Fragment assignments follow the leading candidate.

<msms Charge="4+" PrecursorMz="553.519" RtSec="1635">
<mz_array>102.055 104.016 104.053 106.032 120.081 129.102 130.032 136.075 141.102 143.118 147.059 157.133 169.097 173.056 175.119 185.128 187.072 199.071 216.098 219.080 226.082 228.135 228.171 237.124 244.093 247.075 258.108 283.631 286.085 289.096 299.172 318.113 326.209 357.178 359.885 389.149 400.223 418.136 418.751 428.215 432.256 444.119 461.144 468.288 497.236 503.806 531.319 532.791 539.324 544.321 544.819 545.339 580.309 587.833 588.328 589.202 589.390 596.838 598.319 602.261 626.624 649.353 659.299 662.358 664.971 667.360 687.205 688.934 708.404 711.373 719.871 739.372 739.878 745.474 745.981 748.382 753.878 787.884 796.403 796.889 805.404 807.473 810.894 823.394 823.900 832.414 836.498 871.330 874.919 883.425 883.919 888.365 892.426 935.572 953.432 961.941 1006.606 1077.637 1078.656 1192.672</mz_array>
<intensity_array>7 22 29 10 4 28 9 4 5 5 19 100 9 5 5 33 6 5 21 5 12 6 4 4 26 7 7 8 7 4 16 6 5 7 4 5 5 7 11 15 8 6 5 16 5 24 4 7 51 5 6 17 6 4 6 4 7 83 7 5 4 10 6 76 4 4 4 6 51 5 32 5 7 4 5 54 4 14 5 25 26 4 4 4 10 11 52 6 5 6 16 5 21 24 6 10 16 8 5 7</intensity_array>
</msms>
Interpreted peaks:
432.26 → y3
545.34 → y4
708.40 → y5
836.50 → y6
418.75 → y6 2+
935.57 → y7
468.29 → y7 2+
1006.61 → y8
503.81 → y8 2+
1077.64 → y9
539.32 → y9 2+
359.89 → y9 3+
1192.67 → y10
596.84 → y10 2+
662.36 → y11 2+
719.87 → y12 2+
748.38 → y13 2+
805.40 → y14 2+
892.43 → y15 2+
185.13 → b2
299.17 → b3
428.22 → b4
602.26 → b5
129.10 → y1-H2O
587.83 → y10-H2O 2+
588.33 → y10-NH3 2+
739.37 → y13-H2O 2+
796.40 → y14-H2O 2+
796.89 → y14-NH3 2+
883.43 → y15-H2O 2+
883.92 → y15-NH3 2+
871.33 → b8-NH3
157.13 → a2
173.06 → int GD
187.07 → int DA
216.10 → int NE-CO
219.08 → int DM-CO
226.08 → int NE-H2O
228.14 → int LN
228.17 → int VK
244.09 → int NE
247.08 → int DM
258.11 → int DAA
289.10 → int C(pam)N
318.11 → int MDA
357.18 → int LNE
389.15 → int MDAA
418.14 → int NEC(pam)
461.14 → int C(pam)NGD
102.06 → imm(E)
104.05 → imm(M)
136.08 → imm(Y)
739.88 → y13-H2O 2+ isotope
Sequence: ALNEC(pam)NGDMDAAVKYLREK (highly likely, 90%)
Mods: propionamide on C5
Molecular formula: C92H151N27O32S2
Theoretical neutral mass: 2210.0460 Da
Explained intensity: 77%
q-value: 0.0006
From protein: Elongation factor Ts (tsf, B2UPX5)
Precursor neutral mass: 2210.047 Da
Order not fixed by the main ion series: A1-L2, R17-K19

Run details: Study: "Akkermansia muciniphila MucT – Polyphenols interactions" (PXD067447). The sample was taken from Akkermansia muciniphila ATCC BAA-835. Experimental condition: strain: MucT (ATCC BAA-835); material: cells; medium: basal medium; treatment: vehicle control; time: 21 h. For digestion, trypsin was used. The mass spectrometer used was Orbitrap Exploris 480, with HCD as the fragmentation method.